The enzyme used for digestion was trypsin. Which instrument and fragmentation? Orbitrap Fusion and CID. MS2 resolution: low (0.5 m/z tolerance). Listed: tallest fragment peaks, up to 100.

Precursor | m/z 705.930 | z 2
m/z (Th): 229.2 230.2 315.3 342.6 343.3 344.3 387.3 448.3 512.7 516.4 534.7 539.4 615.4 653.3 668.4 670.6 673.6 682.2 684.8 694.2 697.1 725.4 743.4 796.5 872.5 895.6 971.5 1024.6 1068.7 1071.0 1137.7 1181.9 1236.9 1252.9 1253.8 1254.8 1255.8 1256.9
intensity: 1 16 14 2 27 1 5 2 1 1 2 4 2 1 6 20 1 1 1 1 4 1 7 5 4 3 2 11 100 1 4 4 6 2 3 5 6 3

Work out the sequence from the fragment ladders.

Precursor at m/z 705.930 and 2+, hence neutral mass 1409.845 Da.

The y-ion series, read from the C-terminus, with a start of 19.018 (water plus a proton):
y? 387.3: +368.3 = residues not identified by this step
y? 516.4: +129.1 = E
y? 743.4: +227.0 = a gap that may be A + R, or L/I + N, or Q + V (this step gives no order)
y? 872.5: +129.1 = E
y? 1068.7: +196.2 = a gap that may be P + V (this step gives no order)
Beyond the last y ion, up to the whole peptide (MH+): 342.2 = L/I with the terminal +229.16

Starting from a proton (1.007), the b series reads from the N-terminus:
b1 343.3: +342.3 = L/I with the terminal +229.16
b3 539.4: +196.1 = a gap that may be P + V (this step gives no order)
b4 668.4: +129.0 = E
b5 796.5: +128.1 = Q
b6 895.6: +99.1 = V
b7 1024.6: +129.0 = E
b8 1137.7: +113.1 = L/I
b9 1236.9: +99.2 = V
What remains between the final b ion and the whole peptide (MH+, less water)? 155.9 = R

Putting the steps together: [+229.1629]-L[196.1]EQVELVR. This is not a full sequence. I and L are not distinguished.

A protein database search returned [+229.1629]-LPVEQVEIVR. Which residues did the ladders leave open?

- PV: calculated 196.121, observed 196.1
The whole peptide comes to 1409.845 Da, against 1409.845 measured.

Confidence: almost certain
Fragment matches:
- a1, 315.3
- b1, 343.3
- y3, 387.3
- y4, 516.4
- y9^2+, 534.7
- b3, 539.4
- b4, 668.4
- precursor-H2O^2+, 697.1
- y6, 743.4
- b5, 796.5
- y7, 872.5
- b6, 895.6
- b7, 1024.6
- y9, 1068.7
- b8, 1137.7
- b9, 1236.9